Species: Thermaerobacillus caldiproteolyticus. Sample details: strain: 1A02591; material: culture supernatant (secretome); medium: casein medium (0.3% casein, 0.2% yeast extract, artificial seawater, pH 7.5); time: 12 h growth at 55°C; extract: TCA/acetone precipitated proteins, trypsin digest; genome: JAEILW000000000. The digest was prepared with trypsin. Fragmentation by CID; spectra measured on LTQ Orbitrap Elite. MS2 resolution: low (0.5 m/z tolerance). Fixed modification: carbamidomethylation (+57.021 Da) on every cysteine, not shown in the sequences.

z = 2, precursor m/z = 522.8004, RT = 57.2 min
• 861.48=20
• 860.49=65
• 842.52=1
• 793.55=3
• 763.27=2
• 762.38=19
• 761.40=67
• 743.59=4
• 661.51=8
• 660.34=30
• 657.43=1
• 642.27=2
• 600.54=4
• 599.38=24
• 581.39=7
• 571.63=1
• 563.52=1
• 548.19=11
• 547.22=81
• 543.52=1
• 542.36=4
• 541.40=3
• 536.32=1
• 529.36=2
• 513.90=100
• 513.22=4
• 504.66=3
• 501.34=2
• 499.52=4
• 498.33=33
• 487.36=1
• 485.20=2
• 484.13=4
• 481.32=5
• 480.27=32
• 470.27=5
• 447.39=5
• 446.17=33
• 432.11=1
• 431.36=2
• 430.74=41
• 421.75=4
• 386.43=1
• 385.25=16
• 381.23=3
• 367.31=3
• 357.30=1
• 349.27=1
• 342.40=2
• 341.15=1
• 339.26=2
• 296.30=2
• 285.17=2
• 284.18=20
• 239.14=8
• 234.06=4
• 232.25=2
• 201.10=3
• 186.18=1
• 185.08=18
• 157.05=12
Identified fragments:
* 234.06 = y2
* 446.17 = y4
* 547.22 = y5
* 660.34 = y6
* 761.40 = y7
* 381.23 = y7++
* 860.49 = y8
* 430.74 = y8++
* 185.08 = b2
* 284.18 = b3
* 385.25 = b4
* 498.33 = b5
* 599.38 = b6
* 529.36 = y5-H2O
* 421.75 = y8-H2O++
* 367.31 = b4-H2O
* 480.27 = b5-H2O
* 581.39 = b6-H2O
* 793.55 = b8-H2O
* 157.05 = a2
* 470.27 = a5
* 513.90 = p-H2O++
* 386.43 = b4 isotope
* 499.52 = b5 isotope
* 548.19 = y5 isotope
* 600.54 = b6 isotope
* 661.51 = y6 isotope
* 762.38 = y7 isotope
* 861.48 = y8 isotope
Top hit: AIVTLTPDSK 99%
Chemical formula: C46H81N11O16 | Precursor error: -0.0 ppm | Matched intensity: 90% | Source protein: Large ribosomal subunit protein uL23 (rplW, A0A7W0C115)